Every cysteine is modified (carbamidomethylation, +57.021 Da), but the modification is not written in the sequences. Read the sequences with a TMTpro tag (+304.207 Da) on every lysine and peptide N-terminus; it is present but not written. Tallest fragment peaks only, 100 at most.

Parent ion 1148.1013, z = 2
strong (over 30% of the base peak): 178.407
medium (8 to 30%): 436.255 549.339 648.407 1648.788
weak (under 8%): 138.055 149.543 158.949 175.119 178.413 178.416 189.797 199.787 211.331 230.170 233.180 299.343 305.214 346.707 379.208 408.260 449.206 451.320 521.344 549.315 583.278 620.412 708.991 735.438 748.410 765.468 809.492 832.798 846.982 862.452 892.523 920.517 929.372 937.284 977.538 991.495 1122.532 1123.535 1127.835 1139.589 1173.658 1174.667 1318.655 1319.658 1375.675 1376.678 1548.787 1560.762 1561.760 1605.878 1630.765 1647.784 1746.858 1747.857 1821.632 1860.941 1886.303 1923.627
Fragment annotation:
y1: 175.119
y3: 379.208
y5: 549.315
y7: 748.410
y8: 862.452
y9: 991.495
y10: 1122.532
y12: 1318.655
y13: 1375.675
y15: 1560.762
y16: 1647.784
b1: 436.255
b2: 549.339
b3: 648.407
b4: 735.438
b6: 920.517
b7: 977.538
b9: 1173.658
y16-NH3: 1630.765
a1: 408.260
a2: 521.344
a3: 620.412
a6: 892.523
prec-NH3(2+): 1139.589
cleaved tag: 305.214
b9 isotope: 1174.667
y13 isotope: 1376.678
What it could be:
1. MLVSGQGPVMENAQGLGFR (firm)
Mods: only the fixed ones
Formula: C93[13C]7H164N26[15N]2O29S2
Calculated mass: 2294.1836 Da
Neutral mass: 2294.188 Da
Stretches of unproven order: G5-Q6, P8-V9, A13-Q14, G15-L16, G17-F18

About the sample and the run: The sample was obtained from Homo sapiens. The sample: strain: HCT116; material: cell lysate; extract: soluble fraction after 48-58 °C heat gradient; multiplexed treatments: water control, O-acetyl-ADP-ribose, ADP-ribose, nicotinamide, NAD, AMP (1 mM each). Protease: trypsin. Spectra were acquired by HCD fragmentation; the instrument was Orbitrap Fusion Lumos.